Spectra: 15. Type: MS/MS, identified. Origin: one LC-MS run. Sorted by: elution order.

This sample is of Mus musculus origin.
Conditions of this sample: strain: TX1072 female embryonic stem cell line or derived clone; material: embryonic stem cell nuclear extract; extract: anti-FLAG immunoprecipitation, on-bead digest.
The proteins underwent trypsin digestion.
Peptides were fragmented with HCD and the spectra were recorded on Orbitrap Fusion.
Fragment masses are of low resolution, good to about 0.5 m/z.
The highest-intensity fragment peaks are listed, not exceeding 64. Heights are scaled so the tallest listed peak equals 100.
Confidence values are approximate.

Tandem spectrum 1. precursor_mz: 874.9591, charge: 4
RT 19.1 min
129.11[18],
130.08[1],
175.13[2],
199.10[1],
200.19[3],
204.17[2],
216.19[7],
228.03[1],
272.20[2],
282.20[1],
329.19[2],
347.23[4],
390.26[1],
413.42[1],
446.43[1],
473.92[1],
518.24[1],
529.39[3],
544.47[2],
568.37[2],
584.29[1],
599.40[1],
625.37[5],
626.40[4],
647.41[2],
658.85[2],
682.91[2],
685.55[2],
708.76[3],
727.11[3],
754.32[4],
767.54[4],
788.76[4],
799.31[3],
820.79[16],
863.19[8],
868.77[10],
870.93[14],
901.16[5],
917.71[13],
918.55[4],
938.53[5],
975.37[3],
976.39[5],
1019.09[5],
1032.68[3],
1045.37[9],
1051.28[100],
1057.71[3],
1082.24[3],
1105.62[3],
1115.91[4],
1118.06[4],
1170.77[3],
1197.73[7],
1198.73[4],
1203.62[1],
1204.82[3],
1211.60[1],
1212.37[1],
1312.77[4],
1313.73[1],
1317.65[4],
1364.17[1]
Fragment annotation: y5 at 647.41, y16(2+) at 917.71, y18(2+) +DD at 1032.68, y19(2+) +V at 1082.24, y20(3+) +H at 767.54, y23(2+) +PVK at 1312.77, y29(3+) at 1051.28, b3 +MSK at 347.23, b7 at 685.55, b12 at 1197.73, b17(2+) at 901.16, y1-H2O at 129.11, b8-H2O at 754.32, b13-NH3 at 1317.65, y29-NH3(3+) or y29-H2O(3+) at 1045.37, b12 13C at 1198.73
Peptide: MSKPGAISTPVKHVDDHPPKAVEEVTVEKNEK
Confidence: 0.99
Other candidates: nothing close
Share of listed intensity explained: 54% | Source protein: Tight junction protein 1 (Tjp1, P39447) | Position in protein: 346-377 | Protein's organism: Mus musculus | Residues whose order the peaks leave open: M1-K3, P4-I7, S8-T9, P10-K12, P18-V27, E28-K32

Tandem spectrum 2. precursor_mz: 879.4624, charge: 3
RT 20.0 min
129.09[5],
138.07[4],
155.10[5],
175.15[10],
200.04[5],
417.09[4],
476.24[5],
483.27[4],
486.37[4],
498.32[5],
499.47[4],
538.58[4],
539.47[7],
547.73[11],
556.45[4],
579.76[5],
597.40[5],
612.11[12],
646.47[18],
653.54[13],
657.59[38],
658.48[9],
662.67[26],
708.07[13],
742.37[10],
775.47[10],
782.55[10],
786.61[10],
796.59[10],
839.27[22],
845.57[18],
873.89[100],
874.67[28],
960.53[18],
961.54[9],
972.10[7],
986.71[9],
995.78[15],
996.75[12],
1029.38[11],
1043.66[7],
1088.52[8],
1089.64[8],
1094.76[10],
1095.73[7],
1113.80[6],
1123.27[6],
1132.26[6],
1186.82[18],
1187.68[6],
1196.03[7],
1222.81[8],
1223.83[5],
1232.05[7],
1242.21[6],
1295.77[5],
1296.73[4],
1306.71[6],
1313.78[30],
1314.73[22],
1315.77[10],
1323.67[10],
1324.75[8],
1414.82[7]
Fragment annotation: y1 +R at 175.15, y4 +TSI at 476.24, y6 +GI at 646.47, y8 +QA at 845.57, y10 +QD at 1088.52, y12 +PQ at 1313.78, y12(2+) at 657.59, y13 +T at 1414.82, y13(2+) at 708.07, y20(3+) at 742.37, b9(2+) at 498.32, b10 +V at 1094.76, b10(2+) at 547.73, b11 +Q at 1222.81, b11(2+) at 612.11, b12 +T at 1323.67, b12(2+) at 662.67, b15(2+) +PQQ at 839.27, b23(2+) at 1232.05, b12-NH3 at 1306.71, b12-H2O(2+) at 653.54, y9 or b17(2+) at 960.53, b9 or b18(2+) at 995.78, prec-H2O(3+) at 873.89, b10 13C at 1095.73, b11 13C at 1223.83, y12 13C at 1314.73, b12 13C at 1324.75
Peptide: LPSDRPSNKVQTPQQDQAGITSIR
Confidence: 0.90
Other candidates: nothing close
Share of listed intensity explained: 63% | Source protein: Unconventional myosin-XIX (Myo19, Q5SV80) | Position in protein: 894-917 | Protein's organism: Mus musculus | Residues whose order the peaks leave open: L1-D4, R5-K9, P13-Q14, Q17-A18, G19-I20, T21-I23

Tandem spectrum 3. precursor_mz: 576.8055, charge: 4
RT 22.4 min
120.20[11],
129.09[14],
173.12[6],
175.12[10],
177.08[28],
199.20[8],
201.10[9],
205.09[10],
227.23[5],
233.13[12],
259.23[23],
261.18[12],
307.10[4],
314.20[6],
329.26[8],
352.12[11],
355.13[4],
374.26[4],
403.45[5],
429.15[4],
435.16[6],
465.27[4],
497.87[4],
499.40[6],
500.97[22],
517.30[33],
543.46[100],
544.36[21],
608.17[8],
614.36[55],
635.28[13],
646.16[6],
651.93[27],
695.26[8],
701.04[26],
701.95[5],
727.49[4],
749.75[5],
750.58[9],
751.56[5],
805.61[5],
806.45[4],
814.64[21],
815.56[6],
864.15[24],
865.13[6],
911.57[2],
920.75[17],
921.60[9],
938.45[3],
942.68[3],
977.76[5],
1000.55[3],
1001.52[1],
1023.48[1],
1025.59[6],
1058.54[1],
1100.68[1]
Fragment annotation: y4 at 403.45, y9 at 1000.55, y9(2+) at 500.97, y15(2+) at 814.64, y15(3+) at 543.46, y16(2+) +V at 864.15, y17(2+) +L at 920.75, y17(3+) at 614.36, y18(3+) +L at 651.93, y19(3+) +F at 701.04, b2 +GF at 205.09, b3 +F at 352.12, b4 +L at 465.27, b4(2+) at 233.13, y1-H2O at 129.09, y2-NH3 at 201.10, y3-NH3 at 329.26, y17-H2O(2+) at 911.57, b10-H2O at 1058.54, a2 at 177.08, immonium F at 120.20, y9 13C at 1001.52
Peptide: GFFLLVEGGRIDHGHHEGKAK
Confidence: 0.99
Other candidates: nothing close
Share of listed intensity explained: 61% | Residues whose order the peaks leave open: G1-F2, E7-D12, H13-E17, G18-K21

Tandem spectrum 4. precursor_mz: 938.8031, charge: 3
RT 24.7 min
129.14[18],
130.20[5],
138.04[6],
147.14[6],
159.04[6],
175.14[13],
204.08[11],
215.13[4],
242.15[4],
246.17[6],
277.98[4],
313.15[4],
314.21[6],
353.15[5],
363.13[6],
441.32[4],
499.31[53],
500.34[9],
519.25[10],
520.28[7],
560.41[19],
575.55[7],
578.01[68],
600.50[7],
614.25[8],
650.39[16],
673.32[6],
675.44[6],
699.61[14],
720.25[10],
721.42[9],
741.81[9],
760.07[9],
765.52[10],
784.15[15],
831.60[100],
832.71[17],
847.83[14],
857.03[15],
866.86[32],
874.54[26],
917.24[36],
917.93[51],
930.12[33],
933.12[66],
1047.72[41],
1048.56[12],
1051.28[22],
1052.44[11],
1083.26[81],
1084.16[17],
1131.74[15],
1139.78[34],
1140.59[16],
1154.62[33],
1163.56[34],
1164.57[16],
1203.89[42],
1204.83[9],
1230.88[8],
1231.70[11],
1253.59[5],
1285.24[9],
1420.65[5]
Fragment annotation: y1 +R at 175.14, y7 at 765.52, y12(2+) at 675.44, y15(2+) +SKE at 847.83, y19(2+) at 1047.72, y21(2+) +LA at 1139.78, y22(3+) +A at 784.15, y23(2+) +G at 1203.89, y24(2+) +Y at 1285.24, b2 +TG at 159.04, b3 +S at 246.17, b6-H2O at 519.25, y6 or b7 at 650.39, b16-H2O(2+) or y21(3+) at 760.07, y20(2+) or b21(2+) at 1083.26, prec-H2O(3+) at 933.12
Peptide: TGSYGALAEISASKEAQKEKDTAGVM(ox)R
Confidence: 0.90
Other candidates: nothing close
Share of listed intensity explained: 31% | Source protein: Protein phosphatase 1 regulatory subunit 12A (Ppp1r12a, Q9DBR7) | Position in protein: 443-469 | Protein's organism: Mus musculus | Residues whose order the peaks leave open: T1-G2, L7-A8, E9-A12, S13-E15, A16-K20, D21-M26

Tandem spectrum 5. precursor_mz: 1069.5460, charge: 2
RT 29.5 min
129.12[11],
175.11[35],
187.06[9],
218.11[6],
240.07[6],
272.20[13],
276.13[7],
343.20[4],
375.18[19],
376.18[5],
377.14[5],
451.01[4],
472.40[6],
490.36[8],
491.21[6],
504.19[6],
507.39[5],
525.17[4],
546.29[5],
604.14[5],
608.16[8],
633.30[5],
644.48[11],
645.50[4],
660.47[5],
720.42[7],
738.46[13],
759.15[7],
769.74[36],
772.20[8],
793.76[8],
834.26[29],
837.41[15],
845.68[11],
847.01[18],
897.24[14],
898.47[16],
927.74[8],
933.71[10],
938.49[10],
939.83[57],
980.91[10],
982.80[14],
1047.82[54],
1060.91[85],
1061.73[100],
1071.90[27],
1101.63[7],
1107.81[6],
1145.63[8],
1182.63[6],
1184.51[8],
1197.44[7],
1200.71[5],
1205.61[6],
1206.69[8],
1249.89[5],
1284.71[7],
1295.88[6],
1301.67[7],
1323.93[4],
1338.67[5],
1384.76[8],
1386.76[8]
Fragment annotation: y1 +R at 175.11, y3 +AE at 375.18, y4 +E at 504.19, y5 +E at 633.30, y9 at 1101.63, y10 +V at 1200.71, y11 +T at 1301.67, y13(2+) +HV at 769.74, y14(2+) +E at 834.26, y15(2+) +E at 898.47, b3 +TLQ at 343.20, b6 +EEH at 738.46, b7 +V at 837.41, b8 +T at 938.49, y10-H2O at 1182.63, y11-NH3 at 1284.71, b6-H2O at 720.42, a2 at 187.06, prec-H2O(2+) at 1060.91, y3 13C at 376.18
Peptide: TLQEEHVTVAQLREEAER
Confidence: 0.99
Other candidates: nothing close
Share of listed intensity explained: 37% | Source protein: Plectin (Plec, Q9QXS1) | Position in protein: 1740-1757 | Protein's organism: Mus musculus | Residues whose order the peaks leave open: T1-Q3, A10-R13, A16-E17

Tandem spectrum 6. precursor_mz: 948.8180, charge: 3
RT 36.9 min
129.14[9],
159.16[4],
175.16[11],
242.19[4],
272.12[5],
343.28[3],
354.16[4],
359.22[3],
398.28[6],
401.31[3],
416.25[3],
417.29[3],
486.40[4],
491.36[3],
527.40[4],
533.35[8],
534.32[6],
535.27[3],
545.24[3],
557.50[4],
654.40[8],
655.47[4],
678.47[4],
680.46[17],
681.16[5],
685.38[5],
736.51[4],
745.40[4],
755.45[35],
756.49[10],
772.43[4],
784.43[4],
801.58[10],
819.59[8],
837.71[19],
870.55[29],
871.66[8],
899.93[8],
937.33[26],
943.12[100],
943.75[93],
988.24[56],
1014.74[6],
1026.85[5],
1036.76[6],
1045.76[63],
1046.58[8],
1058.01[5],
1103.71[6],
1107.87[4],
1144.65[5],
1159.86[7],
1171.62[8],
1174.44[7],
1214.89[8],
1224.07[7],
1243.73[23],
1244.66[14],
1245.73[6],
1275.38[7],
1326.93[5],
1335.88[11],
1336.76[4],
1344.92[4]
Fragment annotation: y1 +R at 175.16, y3 +KN at 417.29, y12(2+) at 680.46, y15(2+) +ANE at 837.71, y18(2+) +ATE at 988.24, y19(2+) +D at 1045.76, y21(2+) +LD at 1159.86, y22(2+) +E at 1224.07, b2 +LQ at 242.19, b3 +R at 398.28, b4 +E at 527.40, b6 +LD at 755.45, b7 +D at 870.55, b10 +ATE at 1171.62, b20(2+) at 1107.87, b22(2+) +TL at 1214.89, b24(2+) +KN at 1335.88, y2-NH3 at 272.12, y17-H2O(2+) at 943.75, b15-H2O(2+) at 819.59, prec-H2O(3+) at 943.12, b6 13C at 756.49, b7 13C at 871.66
Peptide: LQRELDDATEANEGLSREVSTLKNR
Confidence: 0.99
Other candidates: nothing close
Share of listed intensity explained: 67% | Source protein: Myosin-10 (Myh10, Q61879) | Position in protein: 1903-1927 | Protein's organism: Mus musculus | Residues whose order the peaks leave open: L1-Q2, L5-D6, A8-E10, A11-E13, G14-S20, T21-L22, K23-N24

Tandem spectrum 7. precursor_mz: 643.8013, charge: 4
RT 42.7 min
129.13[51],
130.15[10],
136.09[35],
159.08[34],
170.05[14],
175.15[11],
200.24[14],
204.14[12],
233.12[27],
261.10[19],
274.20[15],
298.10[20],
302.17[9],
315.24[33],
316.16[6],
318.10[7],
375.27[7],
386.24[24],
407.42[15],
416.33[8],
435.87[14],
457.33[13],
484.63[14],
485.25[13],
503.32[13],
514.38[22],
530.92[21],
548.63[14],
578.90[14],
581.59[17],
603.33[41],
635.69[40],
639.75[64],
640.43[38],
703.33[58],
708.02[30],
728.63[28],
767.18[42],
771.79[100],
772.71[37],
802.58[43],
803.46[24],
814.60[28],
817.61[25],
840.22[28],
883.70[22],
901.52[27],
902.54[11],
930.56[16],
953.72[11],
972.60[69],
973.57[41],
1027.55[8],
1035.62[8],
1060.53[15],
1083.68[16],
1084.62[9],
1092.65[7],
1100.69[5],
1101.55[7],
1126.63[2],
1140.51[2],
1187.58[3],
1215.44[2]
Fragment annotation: y1 +R at 175.15, y3 +LS at 375.27, y4 +Q at 503.32, y6 +AE at 703.33, y7(2+) +Q at 416.33, y12(2+) at 708.02, y16(2+) at 953.72, y18(2+) +DY at 1092.65, b2 +ME at 261.10, b13(2+) at 802.58, b14(3+) +H at 581.59, b9-H2O at 1140.51, a2 at 233.12, y13(2+) or y19(3+) at 771.79, y20(3+) or y7-NH3 at 814.60, y9 or y18-H2O(2+) at 1083.68, immonium Y at 136.09
Peptide: MEKDYSYLKEVCDHQAEQLSR
Confidence: 0.99
Other candidates: nothing close
Share of listed intensity explained: 30% | Source protein: Cytospin-B (Specc1, Q5SXY1) | Position in protein: 622-642 | Protein's organism: Mus musculus | Residues whose order the peaks leave open: M1-E2, D4-Y5, S6-K9, E10-D13, A16-E17, L19-S20

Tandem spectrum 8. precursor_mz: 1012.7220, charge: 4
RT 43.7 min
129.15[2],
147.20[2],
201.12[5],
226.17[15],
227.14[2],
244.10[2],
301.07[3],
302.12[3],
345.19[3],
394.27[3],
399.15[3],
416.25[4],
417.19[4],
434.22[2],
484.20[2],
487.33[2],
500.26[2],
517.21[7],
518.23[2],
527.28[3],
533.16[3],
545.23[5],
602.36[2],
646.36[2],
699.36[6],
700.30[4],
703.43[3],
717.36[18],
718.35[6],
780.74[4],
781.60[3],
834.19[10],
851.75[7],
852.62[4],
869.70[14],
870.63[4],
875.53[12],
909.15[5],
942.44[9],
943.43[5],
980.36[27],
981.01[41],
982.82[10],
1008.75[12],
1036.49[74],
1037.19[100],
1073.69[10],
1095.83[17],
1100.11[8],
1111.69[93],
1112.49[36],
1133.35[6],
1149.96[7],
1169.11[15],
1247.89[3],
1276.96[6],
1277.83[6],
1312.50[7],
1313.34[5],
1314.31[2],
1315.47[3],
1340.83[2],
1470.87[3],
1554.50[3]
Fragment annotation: y1 +K at 147.20, y4 +LNL at 487.33, y6 +SE at 703.43, y17(2+) at 869.70, y19(2+) +PE at 982.82, y21(2+) +PE at 1095.83, y25(2+) at 1276.96, y26(2+) +A at 1312.50, y26(3+) at 875.53, y29(3+) +PCD at 980.36, y31(3+) +PA at 1036.49, y33(3+) +PQ at 1111.69, b2 +AE at 201.12, b4 +TD at 417.19, b5 +Q at 545.23, b6 +G at 602.36, b7 +D at 717.36, b9 +PQ at 942.44, y1-H2O at 129.15, b4-H2O at 399.15, b5-H2O at 527.28, b7-H2O at 699.36, a5 at 517.21, b7 13C at 718.35, b9 13C at 943.43
Peptide: AETDQGDPQPAPCDAPAGHPEPEPPARAPTASADSELNLK
Confidence: 0.90
Other candidates: nothing close
Share of listed intensity explained: 49% | Source protein: EF-hand domain-containing protein D1 (Efhd1, Q9D4J1) | Position in protein: 20-59 | Protein's organism: Mus musculus | Residues whose order the peaks leave open: A1-E2, T3-D4, P8-Q9, P10-A11, P12-D14, P16-H19, P20-E21, P22-E23, P24-D34, S35-E36, L37-L39

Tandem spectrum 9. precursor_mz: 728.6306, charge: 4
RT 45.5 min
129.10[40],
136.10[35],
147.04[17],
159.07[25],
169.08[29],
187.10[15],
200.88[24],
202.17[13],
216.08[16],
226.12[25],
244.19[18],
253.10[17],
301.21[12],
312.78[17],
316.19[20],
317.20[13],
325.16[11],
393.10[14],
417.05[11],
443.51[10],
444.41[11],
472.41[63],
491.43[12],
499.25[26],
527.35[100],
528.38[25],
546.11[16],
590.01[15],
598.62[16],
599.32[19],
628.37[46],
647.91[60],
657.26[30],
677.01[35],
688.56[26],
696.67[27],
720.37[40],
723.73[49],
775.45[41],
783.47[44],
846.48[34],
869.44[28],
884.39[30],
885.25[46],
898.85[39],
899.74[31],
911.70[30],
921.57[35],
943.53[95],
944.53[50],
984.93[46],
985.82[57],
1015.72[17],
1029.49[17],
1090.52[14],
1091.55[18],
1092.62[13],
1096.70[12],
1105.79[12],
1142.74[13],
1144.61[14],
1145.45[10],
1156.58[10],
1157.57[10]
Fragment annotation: y1 +K at 147.04, y3 +GP at 301.21, y6 +PTE at 628.37, y7 +F at 775.45, y8 +A at 846.48, y9 +P at 943.53, y9(2+) at 472.41, y10 +F at 1090.52, y21(2+) at 1144.61, b5 at 527.35, b6(2+) +P at 312.78, b9 +PAE at 921.57, b11(2+) +KE at 590.01, b17(2+) at 911.70, b18(2+) +F at 984.93, b18(3+) at 657.26, b21(2+) +PAF at 1142.74, y1-H2O at 129.10, b2-H2O or y2-H2O at 226.12, y2 or b2 at 244.19, b5 13C at 528.38, y9 13C at 944.53
Peptide: SRSPVPPAEKEAEKPAFFPAFPTEGPK
Confidence: 0.99
Other candidates: nothing close
Share of listed intensity explained: 44% | Source protein: Nuclear receptor corepressor 2 (Ncor2, Q9WU42) | Position in protein: 1021-1047 | Protein's organism: Mus musculus | Residues whose order the peaks leave open: S1-V5, P7-E9, K10-E11, A12-F17, P22-E24, G25-P26

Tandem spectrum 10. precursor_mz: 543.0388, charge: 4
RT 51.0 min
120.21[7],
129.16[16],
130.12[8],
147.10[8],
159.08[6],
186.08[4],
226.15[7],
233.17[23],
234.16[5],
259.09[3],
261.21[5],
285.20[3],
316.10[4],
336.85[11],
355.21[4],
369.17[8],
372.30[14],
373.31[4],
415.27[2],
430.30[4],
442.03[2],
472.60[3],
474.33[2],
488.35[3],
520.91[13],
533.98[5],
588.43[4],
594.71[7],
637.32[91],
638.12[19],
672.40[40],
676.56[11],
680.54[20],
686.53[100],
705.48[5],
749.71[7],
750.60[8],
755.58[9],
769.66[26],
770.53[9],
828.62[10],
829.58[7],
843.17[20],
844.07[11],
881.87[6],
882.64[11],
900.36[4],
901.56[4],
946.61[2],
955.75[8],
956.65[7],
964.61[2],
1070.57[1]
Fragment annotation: y1 +K at 147.10, y3 +PK at 372.30, y6 +LSN at 686.53, y9(2+) +PEQ at 520.91, b7 at 901.56, y1-H2O at 129.16, y3-NH3 at 355.21, immonium W at 159.08, y3 13C at 373.31
Peptide: QELICKWIDPEQLSNPKK
Confidence: 0.95
Other candidates: nothing close
Share of listed intensity explained: 27% | Source protein: Zinc finger protein ZIC 2 (Zic2, Q62520) | Position in protein: 254-271 | Protein's organism: Mus musculus | Residues whose order the peaks leave open: Q1-W7, I8-D9, P10-Q12, L13-N15, P16-K17

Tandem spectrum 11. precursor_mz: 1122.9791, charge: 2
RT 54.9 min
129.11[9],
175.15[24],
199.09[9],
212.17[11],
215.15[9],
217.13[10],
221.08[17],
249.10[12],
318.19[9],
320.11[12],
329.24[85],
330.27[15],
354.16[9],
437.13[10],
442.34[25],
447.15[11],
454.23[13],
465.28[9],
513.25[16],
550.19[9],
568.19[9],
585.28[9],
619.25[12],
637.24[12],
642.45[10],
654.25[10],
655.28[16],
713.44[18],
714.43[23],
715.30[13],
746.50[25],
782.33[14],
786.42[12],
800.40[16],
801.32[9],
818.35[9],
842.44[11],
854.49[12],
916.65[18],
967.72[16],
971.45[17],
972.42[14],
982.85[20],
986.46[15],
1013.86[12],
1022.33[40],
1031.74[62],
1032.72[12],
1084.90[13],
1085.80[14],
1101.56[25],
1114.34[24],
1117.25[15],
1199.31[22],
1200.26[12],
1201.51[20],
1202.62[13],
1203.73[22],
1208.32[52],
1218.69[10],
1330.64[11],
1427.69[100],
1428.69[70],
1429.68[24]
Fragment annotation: y1 +R at 175.15, y3 +PG at 329.24, y4 +L at 442.34, y5 +A at 513.25, y6 +E at 642.45, y7 +A at 713.44, y8 +E at 842.44, y9 +E at 971.45, y11 +TE at 1201.51, y12 +E at 1330.64, y13 +P at 1427.69, y13(2+) at 714.43, b2 +TF at 249.10, b4 +SE at 465.28, b5 +C at 568.19, b6 +S at 655.28, b7 +Y at 818.35, y2-NH3 at 215.15, b3-H2O at 318.19, b4-H2O at 447.15, b5-H2O at 550.19, b6-H2O at 637.24, b7-H2O at 800.40, a2 at 221.08, a4 at 437.13, b7-H2O 13C at 801.32, y9 13C at 972.42, y11 13C at 1202.62, y13 13C at 1428.69
Peptide: TFSECSYPETEEEAEALPGR
Confidence: 0.99
Other candidates: nothing close
Share of listed intensity explained: 50% | Source protein: DENN domain-containing protein 2B (Dennd2b, Q924W7) | Position in protein: 228-247 | Protein's organism: Mus musculus | Residues whose order the peaks leave open: T1-F2, S3-E4, T10-E11, P18-G19

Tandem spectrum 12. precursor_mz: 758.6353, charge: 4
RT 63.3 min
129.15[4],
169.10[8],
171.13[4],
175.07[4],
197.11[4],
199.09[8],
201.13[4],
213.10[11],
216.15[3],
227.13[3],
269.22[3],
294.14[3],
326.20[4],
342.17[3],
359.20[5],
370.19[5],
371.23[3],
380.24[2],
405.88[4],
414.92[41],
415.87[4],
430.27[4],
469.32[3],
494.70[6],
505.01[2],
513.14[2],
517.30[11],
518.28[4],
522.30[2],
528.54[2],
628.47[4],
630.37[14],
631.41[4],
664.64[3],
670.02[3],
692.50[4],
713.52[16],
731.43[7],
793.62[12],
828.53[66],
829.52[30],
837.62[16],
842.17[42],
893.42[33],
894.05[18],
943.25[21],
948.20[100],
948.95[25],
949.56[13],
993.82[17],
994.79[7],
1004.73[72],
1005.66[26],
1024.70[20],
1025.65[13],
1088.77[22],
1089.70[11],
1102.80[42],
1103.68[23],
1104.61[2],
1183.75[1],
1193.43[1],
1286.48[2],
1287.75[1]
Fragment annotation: y1 +R at 175.07, y3 +PS at 359.20, y4 +A at 430.27, y5 +S at 517.30, y6 +L at 630.37, y7 +T at 731.43, y8 +P at 828.53, y8(2+) at 414.92, y10 +PV at 1024.70, y19(2+) at 948.95, b15(2+) at 842.17, b17(2+) +PD at 948.20, b18(2+) +L at 1004.73, b20(2+) +PV at 1102.80, y3-NH3 at 342.17, a1 at 129.15, b12(2+) or y7-H2O at 713.52, y5 13C at 518.28, y6 13C at 631.41, y8 13C at 829.52, y10 13C at 1025.65
Peptide: RRSQFFEQGSSDSVAPDLPVPTLSAPSR
Confidence: 0.90
Other candidates: nothing close
Share of listed intensity explained: 61% | Source protein: LIM domain only 7 (Lmo7, E9PYF4) | Position in protein: 1189-1216 | Protein's organism: Mus musculus | Residues whose order the peaks leave open: R1-G9, S10-A15, P16-D17, P19-V20, P26-S27

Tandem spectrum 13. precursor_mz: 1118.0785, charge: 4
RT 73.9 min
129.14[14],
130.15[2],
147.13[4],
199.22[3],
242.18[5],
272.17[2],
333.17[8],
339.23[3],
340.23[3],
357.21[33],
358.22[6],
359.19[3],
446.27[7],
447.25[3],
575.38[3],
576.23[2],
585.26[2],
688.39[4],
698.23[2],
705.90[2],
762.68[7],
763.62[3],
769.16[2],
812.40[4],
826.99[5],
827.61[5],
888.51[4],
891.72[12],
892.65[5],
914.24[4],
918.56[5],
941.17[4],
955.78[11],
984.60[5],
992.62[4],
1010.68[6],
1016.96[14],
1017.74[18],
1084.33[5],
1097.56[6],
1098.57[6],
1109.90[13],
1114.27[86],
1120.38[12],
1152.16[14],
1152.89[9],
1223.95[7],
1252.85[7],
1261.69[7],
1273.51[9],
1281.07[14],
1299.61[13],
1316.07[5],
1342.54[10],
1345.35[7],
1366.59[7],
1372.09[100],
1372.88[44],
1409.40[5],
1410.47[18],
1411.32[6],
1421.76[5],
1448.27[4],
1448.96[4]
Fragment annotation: y1 +K at 147.13, y3 +GE at 333.17, y4 +L at 446.27, y5 +E at 575.38, y6 +L at 688.39, y8 +SL at 888.51, y12 at 1421.76, y23(2+) at 1281.07, y25(2+) +EQ at 1409.40, y37(3+) at 1372.09, b2 +KL at 242.18, b3 +D at 357.21, b13(2+) at 705.90, b15(2+) +LE at 826.99, b16(2+) +E at 891.72, b17(2+) +Q at 955.78, b28(3+) at 1016.96, y1-H2O at 129.14, b3-H2O at 339.23, y20(2+) or b31(3+) at 1152.16, y38(3+) or b26(2+) at 1410.47, b3 13C at 358.22, y4 13C at 447.25
Peptide: KLDPAQSASRENLLEEQGSIALRQGQIDNQYQSLLELGEK
Confidence: 0.99
Other candidates: nothing close
Share of listed intensity explained: 45% | Source protein: Isoform 2 of Spectrin alpha chain, non-erythrocytic 1 (Sptan1, P16546-2) | Position in protein: 1023-1062 | Protein's organism: Mus musculus | Residues whose order the peaks leave open: K1-L2, P4-L13, L14-E15, G18-D28, N29-Q32, S33-L34, G38-E39

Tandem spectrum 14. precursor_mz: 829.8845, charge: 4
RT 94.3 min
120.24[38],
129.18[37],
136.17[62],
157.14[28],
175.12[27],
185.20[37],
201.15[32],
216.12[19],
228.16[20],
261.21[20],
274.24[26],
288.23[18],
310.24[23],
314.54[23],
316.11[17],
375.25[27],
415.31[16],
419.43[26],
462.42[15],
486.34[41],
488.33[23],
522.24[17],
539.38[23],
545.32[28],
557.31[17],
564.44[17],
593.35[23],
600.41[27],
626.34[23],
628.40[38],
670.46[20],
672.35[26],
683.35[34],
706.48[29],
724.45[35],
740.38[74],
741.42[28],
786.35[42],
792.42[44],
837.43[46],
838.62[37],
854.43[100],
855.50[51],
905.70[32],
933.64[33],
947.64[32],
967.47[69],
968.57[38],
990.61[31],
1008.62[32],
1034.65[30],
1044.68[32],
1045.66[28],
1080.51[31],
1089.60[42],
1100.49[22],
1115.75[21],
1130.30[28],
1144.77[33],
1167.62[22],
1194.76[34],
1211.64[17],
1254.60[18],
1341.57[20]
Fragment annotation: y2 +YK at 310.24, y5 +GGD at 539.38, y6 +S at 626.34, y7 +G at 683.35, y8 +G at 740.38, y9 +N at 854.43, y10 +L at 967.47, y11 +L at 1080.51, y12 +S at 1167.62, y13 +S at 1254.60, y14 +S at 1341.57, b2 +LA at 185.20, b6 at 593.35, b7 +M at 724.45, b8 +L at 837.43, b8(2+) at 419.43, b12 at 1211.64, y1-H2O at 129.18, a2 at 157.14, b5 or y5-NH3 at 522.24, immonium F at 120.24, immonium Y at 136.17, y8 13C at 741.42, y9 13C at 855.50, y10 13C at 968.57
Peptide: LAYSSAMLSSAESSLDFSQSSSLLNGGSGGDYK
Confidence: 0.99
Other candidates: nothing close
Share of listed intensity explained: 46% | Source protein: Neurofilament medium polypeptide (Nefm, P08553) | Position in protein: 61-93 | Protein's organism: Mus musculus | Residues whose order the peaks leave open: L1-A2, Y3-A6, S9-E12, S13-Q19, G29-D31, Y32-K33

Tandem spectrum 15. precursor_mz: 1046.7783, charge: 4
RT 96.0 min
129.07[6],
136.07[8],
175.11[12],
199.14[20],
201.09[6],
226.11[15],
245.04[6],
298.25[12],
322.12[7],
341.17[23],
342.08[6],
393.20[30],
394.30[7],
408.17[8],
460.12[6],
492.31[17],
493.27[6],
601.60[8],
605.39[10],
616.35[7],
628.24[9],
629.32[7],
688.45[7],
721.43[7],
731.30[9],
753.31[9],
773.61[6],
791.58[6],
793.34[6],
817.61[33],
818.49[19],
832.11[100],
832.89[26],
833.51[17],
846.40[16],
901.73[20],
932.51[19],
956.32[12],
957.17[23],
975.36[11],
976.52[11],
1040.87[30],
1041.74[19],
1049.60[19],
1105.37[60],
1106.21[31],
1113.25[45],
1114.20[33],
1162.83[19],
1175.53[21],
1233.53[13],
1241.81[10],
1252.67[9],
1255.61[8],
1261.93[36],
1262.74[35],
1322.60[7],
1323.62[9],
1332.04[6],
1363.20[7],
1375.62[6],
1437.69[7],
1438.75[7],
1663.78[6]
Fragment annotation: y1 +R at 175.11, y2 +F at 322.12, y3 +A at 393.20, y5 +IV at 605.39, y7 +PD at 817.61, y8 +D at 932.51, y10 +QD at 1175.53, y11 +F at 1322.60, y12 +D at 1437.69, y14(2+) +PQ at 832.11, y24(2+) at 1363.20, b2 +VV at 199.14, b3 +V at 298.25, b18(2+) at 901.73, b21(2+) +YDE at 1105.37, b24(2+) +LAE at 1261.93, b24-H2O(2+) at 1252.67, y4 or b5 at 492.31, b20(2+) or b29-H2O(3+) at 1040.87, immonium Y at 136.07, y3 13C at 394.30, y7 13C at 818.49, y12 13C at 1438.75
Peptide: VVVPPKELILAGKDAAAEYDELAEPQDFQDDPDIVAFR
Confidence: 0.90
Other candidates: nothing close
Share of listed intensity explained: 48% | Source protein: Dynactin subunit 4 (Dctn4, Q8CBY8) | Position in protein: 365-402 | Protein's organism: Mus musculus | Residues whose order the peaks leave open: P4-D14, A15-E18, Y19-E21, L22-E24, P25-Q26, Q29-D30, P32-D33, I34-V35